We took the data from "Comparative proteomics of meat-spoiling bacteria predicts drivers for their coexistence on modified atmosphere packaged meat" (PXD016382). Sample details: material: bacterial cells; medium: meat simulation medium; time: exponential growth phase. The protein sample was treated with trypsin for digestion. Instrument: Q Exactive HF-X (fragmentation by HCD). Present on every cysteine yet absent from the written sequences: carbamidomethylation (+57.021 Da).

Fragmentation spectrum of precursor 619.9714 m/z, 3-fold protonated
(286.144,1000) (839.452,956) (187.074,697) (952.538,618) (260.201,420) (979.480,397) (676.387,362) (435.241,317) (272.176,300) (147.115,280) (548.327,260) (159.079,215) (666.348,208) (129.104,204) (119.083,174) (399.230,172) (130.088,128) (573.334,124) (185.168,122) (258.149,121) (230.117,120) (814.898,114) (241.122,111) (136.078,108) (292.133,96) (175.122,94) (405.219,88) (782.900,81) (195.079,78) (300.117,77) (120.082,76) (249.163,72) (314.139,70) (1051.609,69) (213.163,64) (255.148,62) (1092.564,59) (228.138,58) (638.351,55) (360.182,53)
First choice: TQSNM[Oxidation]DGMDKFVEVLK, probability 30%; TQSNMDGM[Oxidation]DKFVEVLK, probability 30%
Peak labels (best match): 260.201 y2; 147.115 y1; 130.088 y1-NH3; 230.117 b2; 814.898 y14(2+); 300.117 b3-NH3; 120.082 immonium F